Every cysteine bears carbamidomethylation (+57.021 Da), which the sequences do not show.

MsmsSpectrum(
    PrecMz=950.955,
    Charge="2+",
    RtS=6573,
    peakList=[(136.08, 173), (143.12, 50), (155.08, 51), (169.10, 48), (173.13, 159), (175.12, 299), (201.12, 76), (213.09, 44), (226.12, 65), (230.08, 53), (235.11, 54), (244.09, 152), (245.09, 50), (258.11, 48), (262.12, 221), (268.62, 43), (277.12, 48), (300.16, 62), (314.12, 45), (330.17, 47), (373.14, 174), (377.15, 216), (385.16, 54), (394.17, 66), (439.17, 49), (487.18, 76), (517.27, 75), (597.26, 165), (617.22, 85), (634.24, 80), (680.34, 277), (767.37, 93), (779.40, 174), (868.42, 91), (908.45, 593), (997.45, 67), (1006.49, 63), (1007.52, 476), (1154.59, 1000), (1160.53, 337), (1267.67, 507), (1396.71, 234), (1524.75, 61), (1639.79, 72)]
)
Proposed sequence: FNDQEIFVEVYENVR (prob. 99%)
Intensity explained: 75%
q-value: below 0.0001
Protein match: Ribose-phosphate pyrophosphokinase (prs, A1B8P5)
Species: Paracoccus denitrificans
Order not fixed by the main ion series: F1-N2, E12-V14
Annotation: 1154.59 = y9, 908.45 = y7, 1267.67 = y10, 1007.52 = y8, 175.12 = y1, 680.34 = y5, 1396.71 = y11, 262.12 = b2, 377.15 = b3, 779.40 = y6, 373.14 = int DQE, 136.08 = immonium Y, 244.09 = int DQ, 868.42 = y14-H2O(2+), 617.22 = b5-NH3, 634.24 = b5, 487.18 = int NDQE, 517.27 = y4, 1639.79 = y13, 230.08 = int ND, 245.09 = b2-NH3, 258.11 = int QE

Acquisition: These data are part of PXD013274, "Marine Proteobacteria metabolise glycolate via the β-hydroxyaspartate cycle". Source species: Paracoccus denitrificans PD1222. Recorded for this sample: strain: PD1222; material: cells; time: mid-exponential phase; extract: SDS lysate, tryptic peptides (SP3). Peptides were generated by digestion with trypsin. Acquisition instrument: Q Exactive.